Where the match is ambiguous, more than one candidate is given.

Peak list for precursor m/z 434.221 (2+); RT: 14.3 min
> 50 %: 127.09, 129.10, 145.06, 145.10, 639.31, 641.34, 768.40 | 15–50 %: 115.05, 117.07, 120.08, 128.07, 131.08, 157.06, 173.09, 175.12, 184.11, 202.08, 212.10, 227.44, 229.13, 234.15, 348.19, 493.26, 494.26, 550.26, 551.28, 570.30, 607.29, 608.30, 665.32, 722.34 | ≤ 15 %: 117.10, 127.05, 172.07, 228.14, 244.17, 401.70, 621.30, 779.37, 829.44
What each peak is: imm(F) = 120.08 | y1-H2O = 129.10 | b2-NH3 = 212.10 | b2 = 229.13 | y2 = 234.15 | y3 = 348.19 | y6-H2O = 621.30 | y6 = 639.31
First choice: GK(carb)SGFNSK
Probability correct: 35%
Measured neutral mass: 866.427 Da

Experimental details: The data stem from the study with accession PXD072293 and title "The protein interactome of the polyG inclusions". The biological material was derived from Homo sapiens. The study identifies proteins associated with polyG intranuclear inclusions, relevant to neuronal intranuclear inclusion disease. HEK293T cells expressing nuclear-localized polyG–EGFP were lysed and the inclusions were purified by differential centrifugation and high-salt and sarcosyl washes, then analysed by proteomics. HEK293T nuclei treated with DNase/RNase, washed with 2 M NaCl and 4% sarcosyl, ultracentrifuged to an insoluble inclusion fraction; trypsin digestion; label-free LC-MS/MS. The sample: strain: HEK293T; material: cells; genotype: nuclear polyG-EGFP overexpression; treatment: transfection with polyG-EGFP plasmid; time: 48 hours post transfection; extract: purified sarcosyl-insoluble inclusion fraction. The proteins had been digested by trypsin. For these measurements the instrument was timsTOF Pro and fragmentation was done by HCD.